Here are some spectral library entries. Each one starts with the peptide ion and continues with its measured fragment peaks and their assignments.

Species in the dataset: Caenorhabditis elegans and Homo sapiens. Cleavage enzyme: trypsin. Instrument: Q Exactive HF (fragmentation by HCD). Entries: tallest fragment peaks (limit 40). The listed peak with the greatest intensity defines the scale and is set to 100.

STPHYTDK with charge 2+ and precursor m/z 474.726
70.07 | 46 "immonium P"
72.08 | 21
74.06 | 20 "immonium T"
84.05 | 14
84.08 | 55 "immonium K-17"
86.10 | 61
102.06 | 20
110.07 | 57 "immonium H"
115.09 | 19
116.07 | 36
129.10 | 84 "y1-18"
130.09 | 46 "y1-17"
141.10 | 17
143.08 | 49
147.11 | 90 "y1"
158.09 | 26
159.08 | 14
161.09 | 37 "a2"
169.13 | 14
173.09 | 22
175.12 | 100
187.07 | 19
187.11 | 26
189.09 | 27 "b2"
197.13 | 18
199.18 | 18
217.08 | 19
227.18 | 15
234.15 | 17
235.12 | 39
246.18 | 15
248.16 | 25
271.18 | 37
332.11 | 18
332.16 | 22 "y5^2"
343.20 | 16
380.68 | 40 "y6^2"
456.25 | 19
526.25 | 19 "y4"
760.36 | 15 "y6"
Reliability: almost certain, 98%

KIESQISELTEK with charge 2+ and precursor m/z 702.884
101.07 | 10 "immonium Q"
101.11 | 8 "a1"
102.06 | 12 "immonium E"
110.07 | 26
129.10 | 100 "y1-18"
130.09 | 20 "y1-17"
136.08 | 11
147.11 | 36 "y1"
156.08 | 10
175.12 | 13
183.11 | 8
185.09 | 14
185.17 | 23
187.07 | 10
197.17 | 13
201.12 | 13
213.16 | 10
229.12 | 8
240.13 | 7
242.19 | 7 "b2"
244.17 | 13
253.09 | 12
258.15 | 12 "y2-18"
275.17 | 8
276.16 | 9 "y2"
284.16 | 11
316.11 | 9
371.24 | 7
377.20 | 14 "y3"
431.23 | 9
459.23 | 14
490.28 | 8 "y4"
595.77 | 8
638.39 | 16
670.36 | 8
706.37 | 12 "y6"
915.49 | 7 "b8"
1034.54 | 13 "y9"
1163.58 | 22 "y10"
1276.67 | 11 "y11"
Reliability: almost certain, 99%

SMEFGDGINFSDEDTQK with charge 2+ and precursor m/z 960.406
136.08 | 12
143.08 | 61
147.11 | 31 "y1"
175.12 | 13
191.09 | 100 "a2"
210.05 | 11
219.08 | 83 "b2"
230.08 | 11 "GDG internal"
231.11 | 11
240.13 | 12
249.12 | 16
258.14 | 13 "y2-17"
259.11 | 20
260.20 | 16
261.09 | 14 "ME internal"
297.16 | 11
320.12 | 11 "a3"
348.12 | 62 "b3"
376.22 | 25 "y3"
409.21 | 12
448.26 | 11
462.24 | 11 "INFS internal"
491.25 | 28 "y4"
496.29 | 14
547.81 | 11
561.81 | 16
620.29 | 22 "y5"
635.34 | 13
735.31 | 18 "y6"
756.40 | 14
822.35 | 44 "y7"
823.34 | 12
969.42 | 31 "y8"
1066.44 | 18 "y9-17"
1083.46 | 56 "y9"
1196.54 | 14 "y10"
1253.57 | 24 "y11"
1283.59 | 20
1396.67 | 12
1425.60 | 22 "y13"
Reliability: almost certain, 99%